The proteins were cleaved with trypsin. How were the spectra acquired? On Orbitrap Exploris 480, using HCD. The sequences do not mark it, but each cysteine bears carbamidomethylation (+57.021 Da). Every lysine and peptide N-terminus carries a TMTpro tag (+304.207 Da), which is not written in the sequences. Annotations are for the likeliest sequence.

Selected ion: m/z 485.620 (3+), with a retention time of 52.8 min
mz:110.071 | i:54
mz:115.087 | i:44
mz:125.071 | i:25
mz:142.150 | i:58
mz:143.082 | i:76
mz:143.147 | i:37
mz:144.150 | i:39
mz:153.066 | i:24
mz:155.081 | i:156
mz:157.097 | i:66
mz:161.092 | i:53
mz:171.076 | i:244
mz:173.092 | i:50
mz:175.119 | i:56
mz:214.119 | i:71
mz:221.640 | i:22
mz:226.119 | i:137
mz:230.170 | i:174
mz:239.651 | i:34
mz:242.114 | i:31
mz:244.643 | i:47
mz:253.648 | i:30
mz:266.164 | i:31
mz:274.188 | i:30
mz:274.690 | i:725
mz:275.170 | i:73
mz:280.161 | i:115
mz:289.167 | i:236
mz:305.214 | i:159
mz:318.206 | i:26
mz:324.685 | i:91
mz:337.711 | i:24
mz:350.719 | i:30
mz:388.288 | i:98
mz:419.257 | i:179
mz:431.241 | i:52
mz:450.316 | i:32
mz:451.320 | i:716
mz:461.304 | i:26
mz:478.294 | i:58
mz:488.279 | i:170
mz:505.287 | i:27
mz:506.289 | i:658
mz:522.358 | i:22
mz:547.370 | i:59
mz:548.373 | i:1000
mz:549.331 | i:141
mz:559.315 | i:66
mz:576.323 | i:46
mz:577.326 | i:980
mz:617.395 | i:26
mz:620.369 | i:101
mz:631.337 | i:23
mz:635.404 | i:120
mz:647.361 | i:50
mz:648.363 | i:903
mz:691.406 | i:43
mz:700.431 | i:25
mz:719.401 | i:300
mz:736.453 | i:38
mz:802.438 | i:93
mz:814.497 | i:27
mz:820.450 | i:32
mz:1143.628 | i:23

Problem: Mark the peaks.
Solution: 115.087 is int(AA-CO), 143.082 is int(AA), 155.081 is int(AT-H2O), 173.092 is int(AT), 214.119 is int(AAA), 274.690 is y2 2+, 305.214 is cleaved tag, 318.206 is y3 2+, 419.257 is b1, 451.320 is y1, 478.294 is a2, 488.279 is b2-H2O, 506.289 is b2, 548.373 is y2, 549.331 is a3, 559.315 is b3-H2O, 577.326 is b3, 617.395 is y3-H2O, 620.369 is a4, 631.337 is b4-NH3, 635.404 is y3, 648.363 is b4, 691.406 is a5, 719.401 is b5, 736.453 is y4, 802.438 is b6-H2O, 820.450 is b6

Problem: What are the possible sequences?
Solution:
1. NSAAATSPK, probability 99%